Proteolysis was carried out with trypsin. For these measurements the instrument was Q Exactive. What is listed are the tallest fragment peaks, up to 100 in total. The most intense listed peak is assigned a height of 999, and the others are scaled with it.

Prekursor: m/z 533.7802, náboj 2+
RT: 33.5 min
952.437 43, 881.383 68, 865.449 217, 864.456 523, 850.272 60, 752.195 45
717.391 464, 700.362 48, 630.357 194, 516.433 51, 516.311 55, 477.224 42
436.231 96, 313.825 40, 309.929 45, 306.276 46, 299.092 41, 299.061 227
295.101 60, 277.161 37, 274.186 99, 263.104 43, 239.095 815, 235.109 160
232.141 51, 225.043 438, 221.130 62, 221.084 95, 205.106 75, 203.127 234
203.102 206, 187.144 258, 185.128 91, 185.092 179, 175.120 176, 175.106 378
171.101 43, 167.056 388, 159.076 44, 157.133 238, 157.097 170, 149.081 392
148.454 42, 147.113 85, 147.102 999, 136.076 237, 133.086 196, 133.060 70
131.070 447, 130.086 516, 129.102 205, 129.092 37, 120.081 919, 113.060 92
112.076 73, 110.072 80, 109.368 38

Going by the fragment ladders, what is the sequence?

Precursor m/z 533.7802, charge 2+, neutral mass 1065.546 Da.

y ions in order from the C-terminus, measured from water plus a proton (19.018):
y1 175.120: +156.102 = R
y2 274.186: +99.066 = V
y4 516.311: +242.125 = a mass that would fit E + L/I, or K + N
y5 630.357: +114.046 = N
y6 717.391: +87.034 = S
y7 864.456: +147.065 = F
Last y -> MH+ (whole peptide): 202.10 = a mass that would fit A + M, or T + T

Partial sequence: (202.10 Da)FSN(242.125 Da)VR.

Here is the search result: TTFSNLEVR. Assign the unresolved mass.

The gap of 202.10 is TT, calculated 202.095.
The gap of 242.125 is LE, calculated 242.127.
Peptide mass: 1065.545 Da (calculated).

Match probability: 99%
Peaks accounted for: 120.081 imm(F), 175.106 a2, 175.120 y1, 185.092 b2-18, 203.102 b2, 274.186 y2, 516.311 y4, 630.357 y5, 700.362 y6-17, 717.391 y6, 864.456 y7